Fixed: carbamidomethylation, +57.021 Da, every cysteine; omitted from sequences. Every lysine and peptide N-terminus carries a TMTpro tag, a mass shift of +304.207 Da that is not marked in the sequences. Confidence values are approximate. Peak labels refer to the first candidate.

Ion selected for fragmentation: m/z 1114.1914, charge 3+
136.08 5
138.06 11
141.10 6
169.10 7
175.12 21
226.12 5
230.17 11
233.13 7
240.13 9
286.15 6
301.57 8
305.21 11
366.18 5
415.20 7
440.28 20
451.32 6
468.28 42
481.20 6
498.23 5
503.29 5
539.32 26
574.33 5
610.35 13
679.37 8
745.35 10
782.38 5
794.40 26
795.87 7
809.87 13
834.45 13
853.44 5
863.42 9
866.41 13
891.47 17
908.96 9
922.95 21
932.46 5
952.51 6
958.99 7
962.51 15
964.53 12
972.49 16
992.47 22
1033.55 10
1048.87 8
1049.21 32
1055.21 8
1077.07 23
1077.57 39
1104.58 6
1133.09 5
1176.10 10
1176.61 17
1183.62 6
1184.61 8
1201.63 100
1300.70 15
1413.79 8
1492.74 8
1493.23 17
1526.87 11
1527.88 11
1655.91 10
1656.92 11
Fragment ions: 175.12 y1, 503.29 y4, 574.33 y5, 834.45 y7, 891.47 y8, 962.51 y9, 1033.55 y10, 1104.58 y11, 1201.63 y12, 1300.70 y13, 1413.79 y14, 1526.87 y15, 1655.91 y16, 1077.07 y20++, 468.28 b1, 539.32 b2, 610.35 b3, 286.15 y2-NH3, 1183.62 y12-H2O, 1184.61 y12-NH3, 1133.09 y21-NH3++, 1176.10 y22-H3PO4++, 679.37 b4-H3PO4, 794.40 b5-H3PO4, 440.28 a1, 141.10 internal PA-CO, 169.10 internal PA, 226.12 internal AGP, 240.13 internal PAA, 498.23 internal PERD, 136.08 Imm-Y, 305.21 cleaved tag, 1077.57 y20++ M+1, 1176.61 y22-H3PO4++ M+1, 1527.88 y15 M+1, 1656.92 y16 M+1
ID: YAAS(+79.97)DS(+79.97)EPERDELLVPAAAGPYATVQR
ID confidence: secure
Competing matches: none
Modifications: phosphorylation on S4 and phosphorylation on S6
Elemental formula: C133[13C]7H221N35[15N]2O53P2
Monoisotopic mass: 3339.5386 Da
Matched intensity: 65%
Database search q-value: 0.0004
Source protein: Caskin-1 (Caskin1, Q6P9K8)
Protein positions: 888-914
Order not shown by the fragments: S4-E7, P8-D11, P21-Y22, T24-Q26

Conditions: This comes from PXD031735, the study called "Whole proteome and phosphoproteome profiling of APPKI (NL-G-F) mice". Species sampled: Mus musculus. Sample conditions: material: brain. Protease: trypsin. Fragment spectra were generated by HCD and measured on Q Exactive HF.